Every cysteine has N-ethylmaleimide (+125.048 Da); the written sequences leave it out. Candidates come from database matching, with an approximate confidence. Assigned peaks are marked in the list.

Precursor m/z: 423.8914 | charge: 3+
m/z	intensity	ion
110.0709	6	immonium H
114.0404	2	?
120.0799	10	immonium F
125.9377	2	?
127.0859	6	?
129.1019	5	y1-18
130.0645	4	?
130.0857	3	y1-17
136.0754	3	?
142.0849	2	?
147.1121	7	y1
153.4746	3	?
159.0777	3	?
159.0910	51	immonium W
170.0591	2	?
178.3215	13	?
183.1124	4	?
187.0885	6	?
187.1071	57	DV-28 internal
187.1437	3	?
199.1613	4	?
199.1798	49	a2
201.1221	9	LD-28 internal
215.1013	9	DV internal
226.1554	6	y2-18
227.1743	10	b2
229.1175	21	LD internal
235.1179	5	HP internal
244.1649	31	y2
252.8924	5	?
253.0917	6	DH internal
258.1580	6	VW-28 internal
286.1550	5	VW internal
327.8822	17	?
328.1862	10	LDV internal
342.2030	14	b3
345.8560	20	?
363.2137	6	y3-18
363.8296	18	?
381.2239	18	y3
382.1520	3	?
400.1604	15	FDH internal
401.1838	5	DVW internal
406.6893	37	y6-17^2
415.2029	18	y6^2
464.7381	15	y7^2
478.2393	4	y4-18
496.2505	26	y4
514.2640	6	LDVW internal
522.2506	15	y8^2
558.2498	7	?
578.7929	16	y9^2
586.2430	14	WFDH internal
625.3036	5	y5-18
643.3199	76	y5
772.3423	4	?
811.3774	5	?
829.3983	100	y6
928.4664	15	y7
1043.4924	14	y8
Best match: ILDVWFDHPK
Confidence in the match: 0.99
Monoisotopic mass: 1268.6554 Da
Matched intensity: 84%
Cleavages seen: 9 of 9

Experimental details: The study covers Yarrowia lipolytica and Rhodotorula toruloides. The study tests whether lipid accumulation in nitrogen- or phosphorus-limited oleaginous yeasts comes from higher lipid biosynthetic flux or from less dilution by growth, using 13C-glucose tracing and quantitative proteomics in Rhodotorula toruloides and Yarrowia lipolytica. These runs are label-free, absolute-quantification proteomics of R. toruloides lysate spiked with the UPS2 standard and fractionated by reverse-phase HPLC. The sample: strain: IFO0880; material: cells; method: label-free data-dependent acquisition, Orbitrap Fusion Lumos. Digest: trypsin. MS/MS fragmentation: HCD.